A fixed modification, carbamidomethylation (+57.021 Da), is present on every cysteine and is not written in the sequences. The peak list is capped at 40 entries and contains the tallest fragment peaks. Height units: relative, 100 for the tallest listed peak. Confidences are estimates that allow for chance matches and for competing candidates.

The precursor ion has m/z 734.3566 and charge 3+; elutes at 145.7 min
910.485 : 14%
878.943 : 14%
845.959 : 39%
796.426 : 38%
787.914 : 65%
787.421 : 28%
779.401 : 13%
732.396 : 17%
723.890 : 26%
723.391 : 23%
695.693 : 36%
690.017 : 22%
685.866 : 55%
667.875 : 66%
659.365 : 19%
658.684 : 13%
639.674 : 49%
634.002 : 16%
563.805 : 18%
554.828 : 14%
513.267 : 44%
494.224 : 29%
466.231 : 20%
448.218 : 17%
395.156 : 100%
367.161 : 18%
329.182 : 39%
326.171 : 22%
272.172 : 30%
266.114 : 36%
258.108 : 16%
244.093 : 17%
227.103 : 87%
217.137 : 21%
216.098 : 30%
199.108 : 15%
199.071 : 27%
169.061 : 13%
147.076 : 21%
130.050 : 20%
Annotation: 130.050 (y1-NH3+), 147.076 (y1+), 169.061 (b2-H2O+), 199.108 (int TP), 216.098 (y2-H3PO4+), 227.103 (int PE), 258.108 (int QE), 266.114 (b3-H2O+), 326.171 (int PEV), 329.182 (y3-H3PO4+), 395.156 (b4-H2O+), 494.224 (b5-H2O+), 513.267 (y5-H3PO4+), 554.828 (y10-H3PO4++), 667.875 (y12-H3PO4++), 732.396 (y13-H3PO4++), 796.426 (y14-H3PO4++), 845.959 (y15-H3PO4++), 878.943 (b16-H2O++), 910.485 (y16-H3PO4++)
Hits:
1. EGPEVQEPEKRPLTPSLS(+79.97)Q, toss-up, 60%
2. EGPEVQEPEKRPLTPS(+79.97)LSQ, long shot, 30%
3. EGPEVQEPEKRPLT(+79.97)PSLSQ, long shot, 10%
Too few site-determining ions to place the modification firmly.
From protein: Coiled-coil domain-containing protein 88B (CCDC88B, A6NC98); Residues: 1458-1476; Measured neutral mass: 2200.048 Da

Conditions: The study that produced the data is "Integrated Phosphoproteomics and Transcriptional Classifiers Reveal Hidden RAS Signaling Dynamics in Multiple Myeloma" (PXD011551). Sample species: Homo sapiens. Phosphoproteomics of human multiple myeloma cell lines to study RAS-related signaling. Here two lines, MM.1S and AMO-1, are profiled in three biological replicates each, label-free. Conditions of this sample: health: multiple myeloma; strain: MM.1S; extract: phosphopeptide enrichment (Fe3+-IMAC). Proteins were cut into peptides with trypsin. Fragmentation was carried out by HCD, with Q Exactive Plus as the instrument.